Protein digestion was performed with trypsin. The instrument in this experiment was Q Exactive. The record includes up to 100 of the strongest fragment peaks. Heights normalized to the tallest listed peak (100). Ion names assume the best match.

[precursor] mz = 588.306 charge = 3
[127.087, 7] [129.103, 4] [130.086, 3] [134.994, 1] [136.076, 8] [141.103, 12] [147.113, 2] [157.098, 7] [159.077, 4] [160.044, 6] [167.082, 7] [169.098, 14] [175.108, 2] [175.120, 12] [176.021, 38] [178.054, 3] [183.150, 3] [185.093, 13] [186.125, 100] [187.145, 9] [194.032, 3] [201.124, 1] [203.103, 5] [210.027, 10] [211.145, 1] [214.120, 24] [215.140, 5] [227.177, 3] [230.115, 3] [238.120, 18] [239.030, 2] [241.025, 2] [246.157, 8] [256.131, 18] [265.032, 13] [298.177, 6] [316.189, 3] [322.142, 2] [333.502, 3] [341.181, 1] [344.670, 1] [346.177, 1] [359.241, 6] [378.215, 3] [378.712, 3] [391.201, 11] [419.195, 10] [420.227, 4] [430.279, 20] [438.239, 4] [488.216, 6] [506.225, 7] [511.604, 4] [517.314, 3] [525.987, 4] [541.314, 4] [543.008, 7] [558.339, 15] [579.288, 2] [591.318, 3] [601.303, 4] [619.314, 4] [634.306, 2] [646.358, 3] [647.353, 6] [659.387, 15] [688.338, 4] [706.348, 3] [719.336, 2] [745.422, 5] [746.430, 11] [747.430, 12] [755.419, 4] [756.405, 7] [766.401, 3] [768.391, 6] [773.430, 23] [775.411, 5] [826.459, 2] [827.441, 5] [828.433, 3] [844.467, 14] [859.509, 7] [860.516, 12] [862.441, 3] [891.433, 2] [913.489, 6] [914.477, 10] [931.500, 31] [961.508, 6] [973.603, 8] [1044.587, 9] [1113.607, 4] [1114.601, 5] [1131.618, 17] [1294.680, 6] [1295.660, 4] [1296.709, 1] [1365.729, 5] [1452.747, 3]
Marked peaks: 175.120 is y1, 246.157 is y2, 359.241 is y3, 430.279 is y4, 558.339 is y5, 659.387 is y6, 773.430 is y7, 844.467 is y8, 931.500 is y9, 1044.587 is y10, 1131.618 is y11, 1294.680 is y12, 1365.729 is y13, 1452.747 is y14, 775.411 is y15 2+, 214.120 is b2, 719.336 is b7, 541.314 is y5-NH3, 755.419 is y7-H2O, 756.405 is y7-NH3, 378.215 is y7-H2O 2+, 826.459 is y8-H2O, 827.441 is y8-NH3, 913.489 is y9-H2O, 914.477 is y9-NH3, 1113.607 is y11-H2O, 1114.601 is y11-NH3, 766.401 is y15-H2O 2+, 186.125 is a2, 157.098 is int(PS-CO), 159.077 is int(SA), 167.082 is int(PS-H2O), 185.093 is int(PS), 201.124 is int(SL), 230.115 is int(TQ), 238.120 is int(PSA-H2O), 256.131 is int(PSA), 322.142 is int(SAY), 419.195 is int(PSAY), 506.225 is int(PSAYS), 619.314 is int(PSAYSL), 136.076 is Imm-Y
Plausible peptides:
* NVPSAYSLSANTQALAR 0.99
Chemical formula: C75H123N23O26; Bond coverage: 15 of 16; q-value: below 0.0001; Observed mass: 1761.896 Da; Stretches of unproven order: N1-V2
Likely interfering peptide: TTLLVETLQR/2 at m/z 587.35, with 203.103 is b2, 316.189 is b3, 517.314 is y4, 646.358 is y5, 745.422 is y6